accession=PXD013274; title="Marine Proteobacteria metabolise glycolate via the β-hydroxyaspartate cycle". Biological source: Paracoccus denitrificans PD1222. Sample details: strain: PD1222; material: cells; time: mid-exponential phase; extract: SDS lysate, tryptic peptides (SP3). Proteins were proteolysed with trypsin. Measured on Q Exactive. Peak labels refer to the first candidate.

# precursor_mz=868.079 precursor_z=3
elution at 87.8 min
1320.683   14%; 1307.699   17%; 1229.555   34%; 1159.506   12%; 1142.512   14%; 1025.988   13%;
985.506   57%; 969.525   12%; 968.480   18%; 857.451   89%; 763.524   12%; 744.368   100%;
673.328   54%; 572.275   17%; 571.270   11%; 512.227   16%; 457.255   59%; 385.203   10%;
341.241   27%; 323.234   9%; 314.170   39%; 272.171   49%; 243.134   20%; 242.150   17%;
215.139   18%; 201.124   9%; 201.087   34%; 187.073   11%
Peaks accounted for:
m/z 272.171: y2
m/z 457.255: y4
m/z 572.275: y5
m/z 673.328: y6
m/z 744.368: y7
m/z 857.451: y8
m/z 985.506: y9
m/z 201.087: b2
m/z 314.170: b3
m/z 385.203: b4
m/z 571.270: b6
m/z 968.480: y9-NH3
m/z 187.073: int GE
m/z 215.139: int EI-CO
m/z 242.150: int IQ
m/z 243.134: int EI
Interpretation: AEIAGEGPMSDFNANIQLATDGQPR
ID confidence: fairly confident, 90%
Modified residues: none; Molecular formula: C109H172N32O40S; Intensity explained: 76%; Protein: Translocation and assembly module TamB C-terminal domain-containing protein (Pden_2678, A1B5H1); Protein positions: 236-260; Neutral mass: 2601.215 Da